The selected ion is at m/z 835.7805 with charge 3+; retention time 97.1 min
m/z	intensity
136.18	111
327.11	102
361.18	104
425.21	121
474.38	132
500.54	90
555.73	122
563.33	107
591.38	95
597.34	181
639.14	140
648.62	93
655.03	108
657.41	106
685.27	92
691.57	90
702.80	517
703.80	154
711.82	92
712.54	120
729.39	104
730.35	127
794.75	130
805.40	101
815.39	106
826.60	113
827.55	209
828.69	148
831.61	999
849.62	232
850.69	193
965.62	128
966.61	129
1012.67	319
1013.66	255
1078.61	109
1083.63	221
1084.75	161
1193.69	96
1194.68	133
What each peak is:
  831.61 y7-H2O
  702.80 b14-H2O++
  1012.67 y8
  1013.66 y8 isotope
  849.62 y7
  597.34 b12++
  474.38 y4
  965.62 b10
  136.18 imm(Y)
  1078.61 b11
  1193.69 b12
  591.38 b6
  711.82 b14++
Call: GAIVLHGTDTLDQTAYFLDLTLK (confidence 0.99)
PTMs: none
Monoisotopic mass: 2504.3163 Da
Precursor error: +1.4 ppm
Explained intensity: 49%
Cleavages seen: 8 of 22
Neutral mass: 2504.320 Da
Stretches of unproven order: G1-H6, G7-T10, Q13-T14, F17-D19, L20-K23

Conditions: The sample was prepared from Methylorubrum extorquens PA1. Conditions of this sample: strain: PA1; material: bacterial cells; setting: in planta (Arabidopsis thaliana phyllosphere). Digestion: trypsin. Fragmentation by HCD; spectra measured on Orbitrap Fusion. Fragments were measured at unit resolution, so match them within 0.5 m/z.